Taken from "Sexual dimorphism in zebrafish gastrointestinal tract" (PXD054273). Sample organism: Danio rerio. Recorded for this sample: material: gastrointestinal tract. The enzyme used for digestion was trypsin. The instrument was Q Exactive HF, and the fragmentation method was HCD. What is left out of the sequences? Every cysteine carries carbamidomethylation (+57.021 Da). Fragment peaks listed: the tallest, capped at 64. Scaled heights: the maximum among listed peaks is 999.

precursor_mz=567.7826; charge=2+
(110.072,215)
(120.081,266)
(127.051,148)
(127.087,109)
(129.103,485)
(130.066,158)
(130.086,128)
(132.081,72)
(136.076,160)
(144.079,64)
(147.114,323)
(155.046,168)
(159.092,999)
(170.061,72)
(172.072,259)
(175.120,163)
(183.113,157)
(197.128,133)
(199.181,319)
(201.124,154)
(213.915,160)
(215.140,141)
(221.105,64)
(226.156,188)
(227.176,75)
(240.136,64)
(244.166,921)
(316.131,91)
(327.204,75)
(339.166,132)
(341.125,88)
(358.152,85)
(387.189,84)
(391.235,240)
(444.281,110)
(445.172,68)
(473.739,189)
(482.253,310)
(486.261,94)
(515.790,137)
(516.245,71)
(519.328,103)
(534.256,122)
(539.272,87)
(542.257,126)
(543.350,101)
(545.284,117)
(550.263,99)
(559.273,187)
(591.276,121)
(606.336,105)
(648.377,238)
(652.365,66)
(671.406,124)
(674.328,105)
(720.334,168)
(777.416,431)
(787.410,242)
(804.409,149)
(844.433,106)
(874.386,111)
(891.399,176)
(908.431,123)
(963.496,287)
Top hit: GNWEEKFPK
Estimated confidence: secure
PTMs: none
Precursor error: +0.1 ppm
Matched intensity: 58%
Bonds covered: 8 of 8
Species: Danio rerio
Order not fixed by the main ion series: none
Assignments: 147.114 is y1; 244.166 is y2; 391.235 is y3; 519.328 is y4; 648.377 is y5; 777.416 is y6; 963.496 is y7; 482.253 is y7 2+; 539.272 is y8 2+; 172.072 is b2; 358.152 is b3; 891.399 is b7; 129.103 is y1-H2O; 130.086 is y1-NH3; 226.156 is y2-H2O; 473.739 is y7-NH3 2+; 155.046 is b2-NH3; 341.125 is b3-NH3; 144.079 is a2; 559.273 is precursor-NH3 2+; 316.131 is internal WE; 387.189 is internal EEK; 445.172 is internal WEE; 534.256 is internal EEKF; 120.081 is Imm-F; 159.092 is Imm-W